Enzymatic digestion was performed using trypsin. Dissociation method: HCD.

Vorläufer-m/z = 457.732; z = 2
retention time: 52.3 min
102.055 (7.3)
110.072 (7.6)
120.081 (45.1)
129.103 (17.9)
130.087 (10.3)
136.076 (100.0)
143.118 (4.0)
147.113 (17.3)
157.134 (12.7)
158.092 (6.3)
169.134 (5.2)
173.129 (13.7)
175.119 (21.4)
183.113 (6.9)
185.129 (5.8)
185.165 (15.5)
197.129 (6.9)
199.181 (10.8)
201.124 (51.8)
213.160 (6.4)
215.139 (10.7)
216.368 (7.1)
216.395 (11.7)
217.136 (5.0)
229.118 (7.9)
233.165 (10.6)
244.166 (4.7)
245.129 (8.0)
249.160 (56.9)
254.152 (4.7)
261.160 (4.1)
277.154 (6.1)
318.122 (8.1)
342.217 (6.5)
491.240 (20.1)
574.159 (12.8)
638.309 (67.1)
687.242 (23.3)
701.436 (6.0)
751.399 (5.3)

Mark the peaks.
175.119 -> y1 +R, 491.240 -> y4 +GVC(+57.02), 638.309 -> y5 +F, 751.399 -> y6 +I, 277.154 -> b2 +YI, 158.092 -> y1-NH3, 318.122 -> y2-NH3, 249.160 -> a2, 233.165 -> internal IF-CO, 261.160 -> internal IF, 120.081 -> Imm-F, 136.076 -> Imm-Y

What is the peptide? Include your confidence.
YIFGVC(+57.02)R 0.95

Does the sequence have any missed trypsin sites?
No missed cleavages.

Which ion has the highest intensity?
m/z 136.076 is identified as Imm-Y, representing the immonium ion of tyrosine.